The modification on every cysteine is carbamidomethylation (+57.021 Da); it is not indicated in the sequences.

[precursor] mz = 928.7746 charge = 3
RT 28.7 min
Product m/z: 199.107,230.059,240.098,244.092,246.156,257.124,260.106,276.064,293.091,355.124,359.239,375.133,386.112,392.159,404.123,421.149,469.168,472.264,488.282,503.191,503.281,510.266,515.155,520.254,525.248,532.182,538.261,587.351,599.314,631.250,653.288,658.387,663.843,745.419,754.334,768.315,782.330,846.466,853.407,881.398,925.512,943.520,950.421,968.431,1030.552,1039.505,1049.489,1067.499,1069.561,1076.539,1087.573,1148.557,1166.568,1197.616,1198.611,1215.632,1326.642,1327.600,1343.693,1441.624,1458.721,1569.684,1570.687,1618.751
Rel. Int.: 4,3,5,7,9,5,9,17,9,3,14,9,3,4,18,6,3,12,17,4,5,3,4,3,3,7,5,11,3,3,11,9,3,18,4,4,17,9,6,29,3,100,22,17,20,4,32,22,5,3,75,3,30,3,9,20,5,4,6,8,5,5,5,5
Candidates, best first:
1. LAESHDEVSVVCDQQGSPTSAVELAR: 0.99
Modifications: only the fixed ones | Elemental formula: C114H186N34O45S | Error: -0.4 ppm | Explained intensity: 92% | Cleavages seen: 20 of 25
Peak labels: y9 at 943.520, y11 at 1087.573, b10-H2O at 1049.489, b11 at 1166.568, b8 at 881.398, b9-H2O at 950.421, b10 at 1067.499, y10 at 1030.552, y12 at 1215.632, int CDQ at 404.123, y7 at 745.419, b9 at 968.431, b7 at 782.330, y4 at 488.282, int CD at 276.064, y3 at 359.239, y9++ at 472.264, y5 at 587.351, b6 at 653.288, y2 at 246.156, y6 at 658.387, y8 at 846.466, int VC at 260.106, y12-NH3 at 1198.611, int VCD at 375.133, b13 at 1441.624, int DQ at 244.092, int CDQQ at 532.182, y13 at 1343.693, a8 at 853.407, y11-H2O at 1069.561, y14 at 1458.721, int QQ at 257.124, y15 at 1618.751, b14 13C at 1570.687, b5 at 538.261, b14 at 1569.684, int PT at 199.107, a7 at 754.334, y25-NH3++ at 1327.600, int VCDQ at 503.191, a10 at 1039.505, b11-H2O at 1148.557, y9-H2O at 925.512, int ESHD at 469.168, y12-H2O++ at 599.314, b5-H2O at 520.254, b10-H2O++ at 525.248, a5 at 510.266, y12-H2O at 1197.616

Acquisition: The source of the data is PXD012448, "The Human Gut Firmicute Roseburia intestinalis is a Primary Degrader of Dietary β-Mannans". Organism(s): Roseburia intestinalis L1-82. Sample conditions: strain: L1-82; genome: PRJNA30005; medium: YCFA with 0.5% glucose; time: mid-exponential phase. The proteins were cleaved with trypsin. Spectra from Q Exactive, fragmentation method HCD.